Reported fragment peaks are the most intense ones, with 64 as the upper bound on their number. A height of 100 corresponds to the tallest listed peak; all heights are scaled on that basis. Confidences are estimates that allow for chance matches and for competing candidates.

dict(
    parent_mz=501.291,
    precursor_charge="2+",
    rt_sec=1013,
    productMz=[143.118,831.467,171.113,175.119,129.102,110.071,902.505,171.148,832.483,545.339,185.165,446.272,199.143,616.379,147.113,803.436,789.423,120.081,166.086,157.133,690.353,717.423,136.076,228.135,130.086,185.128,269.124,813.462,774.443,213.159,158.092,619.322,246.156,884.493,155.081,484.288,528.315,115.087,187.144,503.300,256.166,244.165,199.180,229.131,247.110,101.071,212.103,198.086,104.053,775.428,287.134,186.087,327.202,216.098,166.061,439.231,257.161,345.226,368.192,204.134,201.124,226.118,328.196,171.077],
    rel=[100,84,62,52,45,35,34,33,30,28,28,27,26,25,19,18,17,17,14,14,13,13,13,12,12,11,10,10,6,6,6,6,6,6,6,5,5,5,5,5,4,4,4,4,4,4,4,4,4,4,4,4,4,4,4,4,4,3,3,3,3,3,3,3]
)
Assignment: VAGGTAVTVAR (99%)
Mods: none; Chemical formula: C42H76N14O14; Intensity explained: 54%; Neutral mass: 1000.567 Da; Order taken from the database: none
Interpreted peaks:
| m/z | ion |
|---|---|
| 143.118 | a(2) |
| 158.092 | y(1)-17 |
| 171.113 | b(2) |
| 175.119 | y(1) |
| 186.087 | int(AGG) |
| 198.086 | int(GGT-18) |
| 201.124 | int(VT) |
| 216.098 | int(GGT) |
| 228.135 | b(3) |
| 229.131 | y(2)-17 |
| 246.156 | y(2) |
| 287.134 | int(AGGT) |
| 328.196 | y(3)-17 |
| 345.226 | y(3) |
| 368.192 | b(5)-18 |
| 439.231 | b(6)-18 |
| 446.272 | y(4) |
| 528.315 | y(5)-17 |
| 545.339 | y(5) |
| 616.379 | y(6) |
| 717.423 | y(7) |
| 774.443 | y(8) |
| 813.462 | y(9)-18 |
| 831.467 | y(9) |
| 884.493 | y(10)-18 |
| 902.505 | y(10) |

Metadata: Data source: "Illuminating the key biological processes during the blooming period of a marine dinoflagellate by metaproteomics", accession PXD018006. Material from Prorocentrum donghaiense was analysed. The sample: material: cells (field phytoplankton); setting: coastal sea, dinoflagellate bloom area; extract: tryptic peptides, high-pH reversed-phase fraction. Enzymatic digestion was performed using trypsin. Tandem mass spectra were obtained on Q Exactive HF by means of HCD fragmentation.